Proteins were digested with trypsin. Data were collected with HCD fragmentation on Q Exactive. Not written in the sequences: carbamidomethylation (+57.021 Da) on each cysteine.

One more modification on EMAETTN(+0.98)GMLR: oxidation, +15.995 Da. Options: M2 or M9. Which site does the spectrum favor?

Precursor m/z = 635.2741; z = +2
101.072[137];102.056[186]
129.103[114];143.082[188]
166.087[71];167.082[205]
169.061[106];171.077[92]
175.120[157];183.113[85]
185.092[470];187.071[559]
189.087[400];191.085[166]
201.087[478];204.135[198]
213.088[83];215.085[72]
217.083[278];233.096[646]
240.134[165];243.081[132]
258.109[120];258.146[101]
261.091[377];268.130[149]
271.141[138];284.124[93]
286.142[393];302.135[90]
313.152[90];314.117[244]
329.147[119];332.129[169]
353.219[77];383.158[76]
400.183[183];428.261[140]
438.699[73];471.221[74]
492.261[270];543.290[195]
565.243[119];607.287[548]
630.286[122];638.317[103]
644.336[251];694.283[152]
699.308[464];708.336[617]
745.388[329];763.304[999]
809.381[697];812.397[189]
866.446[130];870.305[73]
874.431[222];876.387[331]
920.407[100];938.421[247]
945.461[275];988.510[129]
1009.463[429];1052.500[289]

Ion evidence (y(5) at 607.287, y(6) at 708.336 and y(7) at 809.381) fits M9, not M2. M9 carries the modification: EMAETTN(+0.98)GM(+15.99)LR.

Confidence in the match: 0.99
Peak assignments:
* 175.120 = y(1)
* 492.261 = y(4)
* 607.287 = y(5)
* 708.336 = y(6)
* 809.381 = y(7)
* 938.421 = y(8)
* 1009.463 = y(9)
* 261.091 = b(2)
* 332.129 = b(3)
* 428.261 = y(4)-CH4SO
* 543.290 = y(5)-CH4SO
* 644.336 = y(6)-CH4SO
* 745.388 = y(7)-CH4SO
* 874.431 = y(8)-CH4SO
* 920.407 = y(8)-H2O
* 945.461 = y(9)-CH4SO
* 243.081 = b(2)-H2O
* 314.117 = b(3)-H2O
* 102.056 = a(1)
* 233.096 = a(2)
* 284.124 = int AET-H2O
* 302.135 = int AET